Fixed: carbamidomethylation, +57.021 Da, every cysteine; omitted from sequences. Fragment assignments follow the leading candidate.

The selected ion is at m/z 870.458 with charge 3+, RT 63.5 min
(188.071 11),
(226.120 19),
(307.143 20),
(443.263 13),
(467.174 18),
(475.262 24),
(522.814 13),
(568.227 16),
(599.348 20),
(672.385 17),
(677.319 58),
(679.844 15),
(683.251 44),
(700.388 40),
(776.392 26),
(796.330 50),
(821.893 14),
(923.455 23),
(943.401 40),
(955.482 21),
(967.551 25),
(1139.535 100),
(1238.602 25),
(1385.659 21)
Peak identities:
ion	m/z
y5	475.262
y7 +SD	677.319
y8 +V	776.392
y9 +F	923.455
y11 +SE	1139.535
y12 +V	1238.602
y13 +F	1385.659
y15(2+) +KE	821.893
y18(2+) +PGL	955.482
b4	443.263
b6 +GV	599.348
b7 +T	700.388
b10 +PGL	967.551
Putative IDs: {"KSQVGVTPGLKEFVSEFVSDAATGR": 0.90}
Cleavages seen: 11 of 24; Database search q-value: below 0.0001; Organism: Caulobacter vibrioides; Order taken from the database: K1-V4, G5-V6, P8-L10, K11-E12, S15-E16, S19-D20, A21-R25

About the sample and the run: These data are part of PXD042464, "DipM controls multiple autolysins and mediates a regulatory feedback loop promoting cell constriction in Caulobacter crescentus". Sample from Caulobacter vibrioides. Formaldehyde-crosslinked cells grown in M2G with xylose were lysed (French press, Triton X-100), anti-FLAG magnetic bead pull-down, on-bead trypsin digestion, C18 cleanup, LC-MS/MS on Q Exactive Plus. The sample: strain: NA1000 derivative; material: cells; extract: anti-FLAG co-immunoprecipitation after formaldehyde crosslinking. Digestion: trypsin. MS instrument: Q Exactive Plus | fragmentation: HCD.